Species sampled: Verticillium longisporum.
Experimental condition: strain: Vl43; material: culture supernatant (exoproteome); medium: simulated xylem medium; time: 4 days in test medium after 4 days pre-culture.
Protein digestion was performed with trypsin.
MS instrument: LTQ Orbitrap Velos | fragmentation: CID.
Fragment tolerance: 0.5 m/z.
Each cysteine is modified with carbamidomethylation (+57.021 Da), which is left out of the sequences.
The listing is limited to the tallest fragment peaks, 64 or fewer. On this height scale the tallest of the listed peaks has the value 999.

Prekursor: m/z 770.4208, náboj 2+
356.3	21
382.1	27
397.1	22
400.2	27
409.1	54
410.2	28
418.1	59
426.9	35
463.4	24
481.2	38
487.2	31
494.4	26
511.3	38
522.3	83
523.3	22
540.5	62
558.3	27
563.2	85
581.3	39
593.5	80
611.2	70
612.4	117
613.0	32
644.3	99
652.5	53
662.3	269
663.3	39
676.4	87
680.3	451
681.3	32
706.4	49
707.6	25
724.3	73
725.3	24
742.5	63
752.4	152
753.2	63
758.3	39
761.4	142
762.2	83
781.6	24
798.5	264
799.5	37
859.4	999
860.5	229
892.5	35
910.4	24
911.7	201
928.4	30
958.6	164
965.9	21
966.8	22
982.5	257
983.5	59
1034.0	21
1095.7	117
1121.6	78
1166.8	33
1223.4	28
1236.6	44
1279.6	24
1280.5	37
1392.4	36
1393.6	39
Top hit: STGAGALAIWTNHLK - secure
Calculated mass: 1538.8205 Da | Explained intensity: 27% | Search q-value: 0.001 | Stretches of unproven order: S1-T2, G3-G5, N12-L14
Fragment annotation:
511.3: y4
612.4: y5
798.5: y6
911.7: y7
982.5: y8
1095.7: y9
1166.8: y10
676.4: y13++
558.3: b7
742.5: b9
1393.6: b14
494.4: y4-NH3
356.3: b5-H2O
761.4: prec-H2O++
799.5: y6 isotope
983.5: y8 isotope